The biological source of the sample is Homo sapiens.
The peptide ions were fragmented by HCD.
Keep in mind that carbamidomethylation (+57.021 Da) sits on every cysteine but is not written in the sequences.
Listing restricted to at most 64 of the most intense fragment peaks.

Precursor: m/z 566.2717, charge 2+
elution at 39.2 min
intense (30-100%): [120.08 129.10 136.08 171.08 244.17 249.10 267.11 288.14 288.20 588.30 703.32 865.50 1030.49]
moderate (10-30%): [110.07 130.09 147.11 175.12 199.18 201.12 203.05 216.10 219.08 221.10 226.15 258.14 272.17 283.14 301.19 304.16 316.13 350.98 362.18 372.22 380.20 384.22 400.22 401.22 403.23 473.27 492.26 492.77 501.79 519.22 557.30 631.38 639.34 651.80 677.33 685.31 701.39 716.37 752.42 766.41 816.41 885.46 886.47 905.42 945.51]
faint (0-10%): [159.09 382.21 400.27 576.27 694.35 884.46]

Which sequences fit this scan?
1. (ac)-CLLDDAGTPK (prob. 99%)

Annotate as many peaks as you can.
129.10 -> y(1)-H2O | 130.09 -> y(1)-NH3 | 147.11 -> y(1) | 203.05 -> b(1) | 226.15 -> y(2)-H2O | 244.17 -> y(2) | 288.14 -> a(2) | 316.13 -> b(2) | 384.22 -> y(4)-H2O | 401.22 -> a(3) | 473.27 -> y(5) | 588.30 -> y(6) | 685.31 -> y(7)-H2O | 703.32 -> y(7) | 816.41 -> y(8)